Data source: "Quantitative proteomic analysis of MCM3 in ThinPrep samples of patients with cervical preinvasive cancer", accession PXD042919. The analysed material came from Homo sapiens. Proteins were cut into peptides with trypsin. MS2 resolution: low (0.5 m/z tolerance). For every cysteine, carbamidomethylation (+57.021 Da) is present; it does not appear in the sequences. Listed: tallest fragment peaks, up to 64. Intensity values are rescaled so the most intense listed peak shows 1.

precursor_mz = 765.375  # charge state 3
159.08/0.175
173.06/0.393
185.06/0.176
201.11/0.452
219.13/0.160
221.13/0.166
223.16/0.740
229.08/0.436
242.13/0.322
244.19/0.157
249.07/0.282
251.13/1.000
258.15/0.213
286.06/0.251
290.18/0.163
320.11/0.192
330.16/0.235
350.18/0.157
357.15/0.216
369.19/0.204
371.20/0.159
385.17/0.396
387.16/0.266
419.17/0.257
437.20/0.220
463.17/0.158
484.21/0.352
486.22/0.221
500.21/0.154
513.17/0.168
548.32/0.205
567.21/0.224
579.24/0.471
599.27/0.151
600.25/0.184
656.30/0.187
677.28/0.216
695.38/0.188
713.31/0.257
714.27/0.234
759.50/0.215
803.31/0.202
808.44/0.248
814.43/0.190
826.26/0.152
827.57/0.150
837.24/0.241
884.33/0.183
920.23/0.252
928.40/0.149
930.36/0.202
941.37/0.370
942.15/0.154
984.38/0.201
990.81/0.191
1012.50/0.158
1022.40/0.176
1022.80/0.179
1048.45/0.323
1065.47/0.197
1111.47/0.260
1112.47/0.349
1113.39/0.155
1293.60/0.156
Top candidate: HLWYLLDLKQM[+15.9949]EEPCRF, very strong
Formula: C105H156N26O28S2; Calculated mass: 2293.1024 Da; Intensity explained: 42%; Backbone bonds with an ion: 10 of 16; From protein: Glycodelin (PAEP, P09466); Location: 164-180; Organism: Homo sapiens; Neutral mass: 2293.103 Da; Residues whose order the peaks leave open: H1-L2, L6-D7, L8-K9, P14-R16
What each peak is: [(579.24, "y4"), (290.18, "y4^2"), (837.24, "y6"), (984.38, "y7"), (1112.47, "y8"), (677.28, "y10^2"), (1022.40, "y15^2"), (251.13, "b2"), (437.20, "b3"), (219.13, "b3^2"), (600.25, "b4"), (713.31, "b5"), (357.15, "b5^2"), (941.37, "b7"), (656.30, "b10^2"), (1065.47, "b16^2"), (695.38, "b5-H2O"), (808.44, "b6-H2O"), (223.16, "a2"), (419.17, "b3-H2O or y6^2"), (759.50, "p-H2O^3"), (159.08, "imm. W"), (1113.39, "y8 iso1")]